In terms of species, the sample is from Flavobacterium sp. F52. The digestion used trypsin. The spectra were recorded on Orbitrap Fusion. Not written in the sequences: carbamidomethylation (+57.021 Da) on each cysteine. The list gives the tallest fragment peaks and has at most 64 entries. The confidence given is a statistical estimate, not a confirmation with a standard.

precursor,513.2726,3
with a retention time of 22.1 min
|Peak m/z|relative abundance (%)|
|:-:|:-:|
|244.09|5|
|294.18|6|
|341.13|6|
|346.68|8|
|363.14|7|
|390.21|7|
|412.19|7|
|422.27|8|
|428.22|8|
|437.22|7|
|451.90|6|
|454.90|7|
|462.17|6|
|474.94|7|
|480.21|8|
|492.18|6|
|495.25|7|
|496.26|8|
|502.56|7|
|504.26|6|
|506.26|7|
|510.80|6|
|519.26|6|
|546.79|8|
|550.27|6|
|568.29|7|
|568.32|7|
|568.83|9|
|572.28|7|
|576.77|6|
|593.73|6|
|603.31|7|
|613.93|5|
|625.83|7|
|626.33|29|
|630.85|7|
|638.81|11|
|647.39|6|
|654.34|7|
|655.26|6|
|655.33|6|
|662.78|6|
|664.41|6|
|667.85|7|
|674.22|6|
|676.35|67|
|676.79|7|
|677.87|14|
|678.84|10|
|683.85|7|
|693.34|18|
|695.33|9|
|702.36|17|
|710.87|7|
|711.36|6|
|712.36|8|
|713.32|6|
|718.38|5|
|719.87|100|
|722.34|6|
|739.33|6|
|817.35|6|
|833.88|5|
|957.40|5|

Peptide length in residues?
13 residues in total.

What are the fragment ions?
422.27 y3; 664.41 y5; 510.80 y8++; 568.32 y9++; 625.83 y10++; 676.35 y11++; 719.87 y12++; 667.85 y11-NH3++; 710.87 y12-H2O++; 711.36 y12-NH3++; 550.27 b10-NH3++; 568.83 y9++ M+1

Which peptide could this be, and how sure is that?
VSTDDDKIEIFKK
Confidence in the match: confident, 99%

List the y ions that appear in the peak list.
y3, y5, y8, y9, y10, y11 and y12.

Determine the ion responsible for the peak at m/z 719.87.
Ion y12++ is the peak at m/z 719.87: the last 12 residues (STDDDKIEIFKK), charge 2+.

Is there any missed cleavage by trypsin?
2 skipped, after K7 and K12.